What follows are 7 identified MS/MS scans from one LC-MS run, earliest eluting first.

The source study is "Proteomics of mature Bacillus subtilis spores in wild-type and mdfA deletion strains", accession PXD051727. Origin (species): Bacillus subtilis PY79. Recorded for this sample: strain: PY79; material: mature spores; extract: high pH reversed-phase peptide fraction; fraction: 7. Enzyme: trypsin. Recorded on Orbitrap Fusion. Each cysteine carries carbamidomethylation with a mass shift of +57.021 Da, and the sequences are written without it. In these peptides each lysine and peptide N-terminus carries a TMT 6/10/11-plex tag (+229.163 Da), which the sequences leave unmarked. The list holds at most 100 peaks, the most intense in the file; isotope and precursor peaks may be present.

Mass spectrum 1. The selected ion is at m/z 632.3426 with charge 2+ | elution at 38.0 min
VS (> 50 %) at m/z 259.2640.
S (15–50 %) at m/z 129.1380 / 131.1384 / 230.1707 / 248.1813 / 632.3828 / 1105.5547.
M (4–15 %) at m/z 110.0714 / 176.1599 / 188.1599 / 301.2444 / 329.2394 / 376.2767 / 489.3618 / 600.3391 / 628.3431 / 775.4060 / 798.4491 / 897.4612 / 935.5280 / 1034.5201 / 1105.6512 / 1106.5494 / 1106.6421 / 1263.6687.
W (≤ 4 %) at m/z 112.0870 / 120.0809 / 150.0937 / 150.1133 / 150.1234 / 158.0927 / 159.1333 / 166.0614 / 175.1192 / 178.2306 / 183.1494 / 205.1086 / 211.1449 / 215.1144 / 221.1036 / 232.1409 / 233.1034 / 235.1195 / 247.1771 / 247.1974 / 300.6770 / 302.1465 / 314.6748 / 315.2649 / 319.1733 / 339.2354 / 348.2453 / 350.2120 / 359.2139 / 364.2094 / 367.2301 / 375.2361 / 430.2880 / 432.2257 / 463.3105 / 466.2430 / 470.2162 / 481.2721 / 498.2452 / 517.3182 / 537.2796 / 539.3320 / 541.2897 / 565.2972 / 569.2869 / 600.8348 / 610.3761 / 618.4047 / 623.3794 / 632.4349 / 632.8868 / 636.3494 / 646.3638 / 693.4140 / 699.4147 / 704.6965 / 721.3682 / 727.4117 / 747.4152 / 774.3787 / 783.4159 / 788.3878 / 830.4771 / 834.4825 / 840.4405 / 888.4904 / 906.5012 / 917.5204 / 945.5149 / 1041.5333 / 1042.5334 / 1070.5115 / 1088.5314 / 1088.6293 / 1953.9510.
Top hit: HGGFVAFSGR
Est. probability: 99%
Calculated mass: 1262.6723 Da; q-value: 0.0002; Observed mass: 1262.671 Da
Fragment annotation:
175.1192: y1
232.1409: y2
319.1733: y3
466.2430: y4
537.2796: y5
636.3494: y6
783.4159: y7
840.4405: y8
897.4612: y9
367.2301: b1
481.2721: b3
628.3431: b4
727.4117: b5
364.2094: b5^2+
798.4491: b6
945.5149: b7
158.0927: y1-NH3
215.1144: y2-NH3
302.1465: y3-NH3
339.2354: a1
699.4147: a5
917.5204: a7
110.0714: imm(H)
112.0870: imm(R-NH3)
120.0809: imm(F)
230.1707: tag ion
129.1380: tag reporter
131.1384: tag reporter
Another precursor seems to contribute: VTSEEIK (2+, m/z 632.38): y1 376.2767, b2 430.2880, y2 489.3618, b3 517.3182, y3 618.4047, b4 646.3638, b5 775.4060, y5 834.4825, b6 888.4904, y6 935.5280

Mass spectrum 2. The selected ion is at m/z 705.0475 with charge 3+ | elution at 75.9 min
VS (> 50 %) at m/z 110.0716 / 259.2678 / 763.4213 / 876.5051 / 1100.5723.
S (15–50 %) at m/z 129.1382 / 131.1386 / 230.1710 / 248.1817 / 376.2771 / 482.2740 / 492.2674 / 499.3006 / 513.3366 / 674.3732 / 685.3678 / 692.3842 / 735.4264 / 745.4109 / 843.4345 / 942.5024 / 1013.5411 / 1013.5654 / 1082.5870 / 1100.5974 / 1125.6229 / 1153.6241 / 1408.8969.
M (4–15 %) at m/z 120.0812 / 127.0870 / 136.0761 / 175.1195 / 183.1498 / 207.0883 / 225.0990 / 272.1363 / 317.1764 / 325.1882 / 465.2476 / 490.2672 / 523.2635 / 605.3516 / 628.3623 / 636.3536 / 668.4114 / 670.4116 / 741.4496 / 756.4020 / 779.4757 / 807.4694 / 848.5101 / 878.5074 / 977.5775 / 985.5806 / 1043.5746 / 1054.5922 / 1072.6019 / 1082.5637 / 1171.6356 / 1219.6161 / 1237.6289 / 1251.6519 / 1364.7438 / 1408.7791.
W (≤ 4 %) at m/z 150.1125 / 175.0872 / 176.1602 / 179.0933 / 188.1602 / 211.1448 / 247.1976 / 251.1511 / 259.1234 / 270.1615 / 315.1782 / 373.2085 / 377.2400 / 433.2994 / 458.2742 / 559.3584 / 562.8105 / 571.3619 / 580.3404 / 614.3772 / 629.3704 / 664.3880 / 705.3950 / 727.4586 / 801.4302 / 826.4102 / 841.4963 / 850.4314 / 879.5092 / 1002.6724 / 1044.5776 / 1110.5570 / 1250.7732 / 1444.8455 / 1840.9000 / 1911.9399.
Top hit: FDLSALHSAVSAGEPLNR
Est. probability: 99%
Calculated mass: 2112.1167 Da; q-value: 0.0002; Observed mass: 2112.121 Da
Fragment annotation:
175.1195: y1
499.3006: y4
685.3678: y6
756.4020: y7
843.4345: y8
942.5024: y9
1013.5411: y10
1100.5723: y11
1237.6289: y12
377.2400: b1
492.2674: b2
605.3516: b3
692.3842: b4
763.4213: b5
876.5051: b6
1013.5654: b7
1100.5974: b8
1171.6356: b9
272.1363: y2-NH3
482.2740: y4-NH3
826.4102: y8-NH3
1082.5637: y11-H2O
1219.6161: y12-H2O
674.3732: b4-H2O
745.4109: b5-H2O
1082.5870: b8-H2O
1153.6241: b9-H2O
664.3880: a4
735.4264: a5
848.5101: a6
1072.6019: a8
183.1498: internal PL-CO
207.0883: internal HS-H2O
211.1448: internal PL
225.0990: internal HS
251.1511: internal LH
325.1882: internal PLN
110.0716: imm(H)
120.0812: imm(F)
230.1710: tag ion
129.1382: tag reporter
131.1386: tag reporter

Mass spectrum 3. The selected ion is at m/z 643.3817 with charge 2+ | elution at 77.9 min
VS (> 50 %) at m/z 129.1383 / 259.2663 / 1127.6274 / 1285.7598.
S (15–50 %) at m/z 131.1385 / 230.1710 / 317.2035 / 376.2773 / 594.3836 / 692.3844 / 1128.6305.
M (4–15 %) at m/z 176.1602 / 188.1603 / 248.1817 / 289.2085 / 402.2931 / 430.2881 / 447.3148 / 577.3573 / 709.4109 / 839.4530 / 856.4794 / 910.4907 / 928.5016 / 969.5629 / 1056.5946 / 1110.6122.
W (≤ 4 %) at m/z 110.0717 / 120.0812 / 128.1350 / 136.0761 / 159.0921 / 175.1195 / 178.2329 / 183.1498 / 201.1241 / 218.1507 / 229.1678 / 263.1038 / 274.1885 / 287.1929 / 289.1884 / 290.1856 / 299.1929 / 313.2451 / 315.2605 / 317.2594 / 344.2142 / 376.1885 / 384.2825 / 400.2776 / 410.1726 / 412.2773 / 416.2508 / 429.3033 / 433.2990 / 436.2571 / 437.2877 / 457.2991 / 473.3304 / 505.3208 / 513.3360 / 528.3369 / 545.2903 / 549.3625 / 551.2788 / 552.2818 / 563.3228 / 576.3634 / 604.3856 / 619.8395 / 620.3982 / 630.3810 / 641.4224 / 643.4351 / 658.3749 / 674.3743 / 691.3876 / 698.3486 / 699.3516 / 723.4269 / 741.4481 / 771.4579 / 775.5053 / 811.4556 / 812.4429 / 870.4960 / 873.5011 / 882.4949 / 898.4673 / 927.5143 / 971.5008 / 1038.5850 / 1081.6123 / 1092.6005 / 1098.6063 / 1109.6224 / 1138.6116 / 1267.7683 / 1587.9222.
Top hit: SLFDFAK
Est. probability: 99%
Calculated mass: 1284.7484 Da; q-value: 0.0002; Observed mass: 1284.749 Da
Fragment annotation:
376.2773: y1
447.3148: y2
594.3836: y3
709.4109: y4
856.4794: y5
969.5629: y6
317.2035: b1
430.2881: b2
577.3573: b3
692.3844: b4
839.4530: b5
910.4907: b6
429.3033: y2-H2O
412.2773: b2-H2O
674.3743: b4-H2O
289.2085: a1
402.2931: a2
549.3625: a3
811.4556: a5
882.4949: a6
1285.7598: precursor
376.1885: internal LFD
410.1726: internal FDF
120.0812: imm(F)
230.1710: tag ion
128.1350: tag reporter
129.1383: tag reporter
131.1385: tag reporter

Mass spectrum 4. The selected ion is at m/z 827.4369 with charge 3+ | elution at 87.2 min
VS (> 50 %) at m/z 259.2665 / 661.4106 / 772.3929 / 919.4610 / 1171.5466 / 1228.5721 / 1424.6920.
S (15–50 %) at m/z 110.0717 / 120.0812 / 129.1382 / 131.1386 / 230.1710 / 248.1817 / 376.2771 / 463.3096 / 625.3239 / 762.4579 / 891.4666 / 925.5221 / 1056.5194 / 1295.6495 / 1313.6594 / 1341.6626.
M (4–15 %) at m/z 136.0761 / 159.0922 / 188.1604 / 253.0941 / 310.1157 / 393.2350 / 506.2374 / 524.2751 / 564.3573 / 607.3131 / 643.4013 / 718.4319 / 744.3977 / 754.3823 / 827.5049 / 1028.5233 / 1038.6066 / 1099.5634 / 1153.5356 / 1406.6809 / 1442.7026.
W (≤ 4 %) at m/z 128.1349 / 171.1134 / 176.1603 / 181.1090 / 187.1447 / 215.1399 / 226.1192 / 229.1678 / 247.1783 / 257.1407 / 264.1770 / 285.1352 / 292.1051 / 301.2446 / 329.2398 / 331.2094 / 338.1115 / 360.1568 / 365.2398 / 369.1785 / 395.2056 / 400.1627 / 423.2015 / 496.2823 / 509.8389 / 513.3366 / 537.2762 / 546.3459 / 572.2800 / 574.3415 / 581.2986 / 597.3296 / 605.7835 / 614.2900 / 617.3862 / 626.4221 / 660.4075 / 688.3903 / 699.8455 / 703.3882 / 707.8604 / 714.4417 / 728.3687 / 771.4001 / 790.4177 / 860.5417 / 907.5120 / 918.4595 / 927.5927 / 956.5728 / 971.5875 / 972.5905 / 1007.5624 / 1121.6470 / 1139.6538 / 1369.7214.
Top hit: YMTFFHDGLTIYTPTSK
Est. probability: 99%
Calculated mass: 2479.2863 Da; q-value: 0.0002; Observed mass: 2479.289 Da
Fragment annotation:
376.2771: y1
463.3096: y2
564.3573: y3
661.4106: y4
331.2094: y4^2+
762.4579: y5
925.5221: y6
1038.6066: y7
1139.6538: y8
393.2350: b1
524.2751: b2
625.3239: b3
772.3929: b4
919.4610: b5
1056.5194: b6
1171.5466: b7
1228.5721: b8
1341.6626: b9
1442.7026: b10
546.3459: y3-H2O
643.4013: y4-H2O
907.5120: y6-H2O
1121.6470: y8-H2O
607.3131: b3-H2O
754.3823: b4-H2O
1153.5356: b7-H2O
605.7835: b8-H2O^2+
1424.6920: b10-H2O
365.2398: a1
496.2823: a2
597.3296: a3
744.3977: a4
891.4666: a5
1028.5233: a6
1313.6594: a9
171.1134: internal GL
187.1447: internal LT-CO
215.1399: internal LT
253.0941: internal HD
257.1407: internal FH-CO
285.1352: internal FH
310.1157: internal HDG
400.1627: internal FHD
423.2015: internal HDGL
110.0717: imm(H)
120.0812: imm(F)
136.0761: imm(Y)
230.1710: tag ion
128.1349: tag reporter
129.1382: tag reporter
131.1386: tag reporter

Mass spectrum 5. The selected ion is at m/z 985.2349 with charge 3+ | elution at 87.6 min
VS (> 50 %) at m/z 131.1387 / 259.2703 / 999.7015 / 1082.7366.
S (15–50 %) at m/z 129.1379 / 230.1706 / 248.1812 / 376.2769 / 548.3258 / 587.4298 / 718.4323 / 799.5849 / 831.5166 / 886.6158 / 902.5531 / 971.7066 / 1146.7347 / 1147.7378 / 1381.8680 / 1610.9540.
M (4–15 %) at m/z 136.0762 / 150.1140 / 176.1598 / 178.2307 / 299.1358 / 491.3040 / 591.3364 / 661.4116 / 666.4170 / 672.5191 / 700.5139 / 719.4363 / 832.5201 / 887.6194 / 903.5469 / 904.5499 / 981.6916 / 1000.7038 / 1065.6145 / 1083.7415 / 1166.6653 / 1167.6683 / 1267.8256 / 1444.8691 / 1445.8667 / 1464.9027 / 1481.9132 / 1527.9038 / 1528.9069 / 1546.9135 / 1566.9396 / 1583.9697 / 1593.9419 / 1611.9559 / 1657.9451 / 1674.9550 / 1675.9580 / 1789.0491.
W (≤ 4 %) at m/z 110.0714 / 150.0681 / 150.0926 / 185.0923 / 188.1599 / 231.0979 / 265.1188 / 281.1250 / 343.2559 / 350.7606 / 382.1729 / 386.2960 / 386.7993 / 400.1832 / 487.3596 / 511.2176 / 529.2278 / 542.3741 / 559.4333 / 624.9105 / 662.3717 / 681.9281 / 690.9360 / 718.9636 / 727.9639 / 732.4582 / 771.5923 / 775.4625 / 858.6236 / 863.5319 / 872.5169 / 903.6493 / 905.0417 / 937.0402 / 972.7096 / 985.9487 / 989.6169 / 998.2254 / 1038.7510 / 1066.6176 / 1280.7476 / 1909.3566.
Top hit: KIVSLM(+15.99)PSNTEITYALGLGDK
Est. probability: 99%
Calculated mass: 2952.6814 Da; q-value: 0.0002; Observed mass: 2952.683 Da
Fragment annotation:
376.2769: y1
491.3040: y2
548.3258: y3
661.4116: y4
718.4323: y5
831.5166: y6
902.5531: y7
1065.6145: y8
1166.6653: y9
587.4298: b1
700.5139: b2
350.7606: b2^2+
799.5849: b3
886.6158: b4
999.7015: b5
1146.7347: b6
1444.8691: b9
1674.9550: b11
981.6916: b5-H2O
1082.7366: b6-CH4SO
1481.9132: b10-CH4SO
1527.9038: b10-H2O
1610.9540: b11-CH4SO
559.4333: a1
672.5191: a2
771.5923: a3
858.6236: a4
971.7066: a5
185.0923: internal PS
231.0979: internal TE
265.1188: internal TY
281.1250: internal PSN-H2O
299.1358: internal PSN
400.1832: internal PSNT
529.2278: internal PSNTE
136.0762: imm(Y)
230.1706: tag ion
129.1379: tag reporter
131.1387: tag reporter
719.4363: y5 M+1
832.5201: y6 M+1
887.6194: b4 M+1
972.7096: a5 M+1
1000.7038: b5 M+1
1066.6176: y8 M+1
1083.7415: b6-CH4SO M+1
1147.7378: b6 M+1
1167.6683: y9 M+1
1445.8667: b9 M+1
1528.9069: b10-H2O M+1
1611.9559: b11-CH4SO M+1
1675.9580: b11 M+1

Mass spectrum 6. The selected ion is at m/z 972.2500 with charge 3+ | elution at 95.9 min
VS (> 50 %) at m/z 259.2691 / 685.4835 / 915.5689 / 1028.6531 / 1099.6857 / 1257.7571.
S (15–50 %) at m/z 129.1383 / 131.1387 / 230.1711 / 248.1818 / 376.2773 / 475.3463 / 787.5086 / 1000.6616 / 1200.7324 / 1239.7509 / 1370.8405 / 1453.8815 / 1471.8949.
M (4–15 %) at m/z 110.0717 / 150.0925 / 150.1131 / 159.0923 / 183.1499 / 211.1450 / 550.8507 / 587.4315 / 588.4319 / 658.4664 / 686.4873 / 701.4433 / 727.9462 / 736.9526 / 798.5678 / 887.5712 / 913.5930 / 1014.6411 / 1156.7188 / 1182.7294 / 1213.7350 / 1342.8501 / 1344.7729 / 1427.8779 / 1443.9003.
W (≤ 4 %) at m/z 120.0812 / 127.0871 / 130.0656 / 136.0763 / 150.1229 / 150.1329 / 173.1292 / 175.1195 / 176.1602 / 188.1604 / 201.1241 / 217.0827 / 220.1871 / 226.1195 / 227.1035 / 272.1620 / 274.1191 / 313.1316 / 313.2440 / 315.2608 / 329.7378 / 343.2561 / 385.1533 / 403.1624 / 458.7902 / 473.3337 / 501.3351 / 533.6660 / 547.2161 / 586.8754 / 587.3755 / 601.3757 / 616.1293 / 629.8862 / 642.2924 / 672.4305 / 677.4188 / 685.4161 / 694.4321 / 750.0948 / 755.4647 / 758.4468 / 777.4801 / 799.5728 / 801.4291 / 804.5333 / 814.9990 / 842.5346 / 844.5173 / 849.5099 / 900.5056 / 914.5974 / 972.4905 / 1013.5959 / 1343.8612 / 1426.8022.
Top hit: KAEQIATGLTVGSWTDLPLVK
Est. probability: 99%
Calculated mass: 2913.7148 Da; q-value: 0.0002; Observed mass: 2913.728 Da
Fragment annotation:
376.2773: y1
475.3463: y2
588.4319: y3
685.4835: y4
798.5678: y5
913.5930: y6
1014.6411: y7
1344.7729: y10
587.4315: b1
658.4664: b2
329.7378: b2^2+
787.5086: b3
915.5689: b4
1028.6531: b5
1099.6857: b6
1200.7324: b7
1257.7571: b8
1370.8405: b9
1471.8949: b10
1426.8022: y11-NH3
1182.7294: b7-H2O
1239.7509: b8-H2O
677.4188: b9-NH3^2+
1453.8815: b10-H2O
777.4801: b11-NH3^2+
887.5712: a4
1000.6616: a5
1342.8501: a9
1443.9003: a10
173.1292: internal TV-CO
183.1499: internal LP-CO
201.1241: internal TV
211.1450: internal LP
217.0827: internal TD
272.1620: internal TGL
274.1191: internal SW
385.1533: internal WTD-H2O
403.1624: internal WTD
159.0923: imm(W)
230.1711: tag ion
129.1383: tag reporter
131.1387: tag reporter
686.4873: y4 M+1
799.5728: y5 M+1
914.5974: y6 M+1
1343.8612: a9 M+1

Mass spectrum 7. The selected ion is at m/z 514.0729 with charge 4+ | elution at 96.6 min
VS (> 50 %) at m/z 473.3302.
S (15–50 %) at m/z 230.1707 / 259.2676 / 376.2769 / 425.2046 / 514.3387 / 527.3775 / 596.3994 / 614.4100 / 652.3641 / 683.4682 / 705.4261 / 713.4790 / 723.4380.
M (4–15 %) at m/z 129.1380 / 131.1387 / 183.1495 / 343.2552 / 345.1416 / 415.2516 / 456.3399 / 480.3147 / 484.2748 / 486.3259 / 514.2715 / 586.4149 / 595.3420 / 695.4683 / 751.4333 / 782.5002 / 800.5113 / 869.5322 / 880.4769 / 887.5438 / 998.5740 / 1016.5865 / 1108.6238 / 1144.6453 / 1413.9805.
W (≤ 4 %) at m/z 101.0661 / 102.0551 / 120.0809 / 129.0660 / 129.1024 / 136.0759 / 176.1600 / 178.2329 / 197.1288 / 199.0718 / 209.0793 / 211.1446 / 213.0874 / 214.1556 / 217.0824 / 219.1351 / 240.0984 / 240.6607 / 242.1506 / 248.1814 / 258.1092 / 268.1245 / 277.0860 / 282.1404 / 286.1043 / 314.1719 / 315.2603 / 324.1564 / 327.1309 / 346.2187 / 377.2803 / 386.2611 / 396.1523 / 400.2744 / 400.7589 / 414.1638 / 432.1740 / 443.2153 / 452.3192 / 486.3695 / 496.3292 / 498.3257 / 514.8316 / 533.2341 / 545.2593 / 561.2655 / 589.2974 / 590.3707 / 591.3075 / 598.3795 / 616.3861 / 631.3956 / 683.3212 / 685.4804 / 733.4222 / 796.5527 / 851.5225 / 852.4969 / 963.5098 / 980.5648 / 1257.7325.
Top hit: ILASVSSEQLLPLPK
Est. probability: 99%
Calculated mass: 2052.2600 Da; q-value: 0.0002; Observed mass: 2052.262 Da
Fragment annotation:
376.2769: y1
473.3302: y2
586.4149: y3
683.4682: y4
796.5527: y5
343.2552: b1
456.3399: b2
527.3775: b3
614.4100: b4
713.4790: b5
800.5113: b6
887.5438: b7
1016.5865: b8
1144.6453: b9
1257.7325: b10
596.3994: b4-H2O
695.4683: b5-H2O
782.5002: b6-H2O
869.5322: b7-H2O
998.5740: b8-H2O
315.2603: a1
685.4804: a5
183.1495: internal LP-CO
199.0718: internal SE-H2O
211.1446: internal LP
214.1556: internal QL-CO
217.0824: internal SE
240.0984: internal EQ-H2O
242.1506: internal QL
258.1092: internal EQ
327.1309: internal SEQ-H2O
345.1416: internal SEQ
432.1740: internal SSEQ
484.2748: internal EQLL
102.0551: imm(E)
230.1707: tag ion
129.1380: tag reporter
131.1387: tag reporter
377.2803: y1 M+1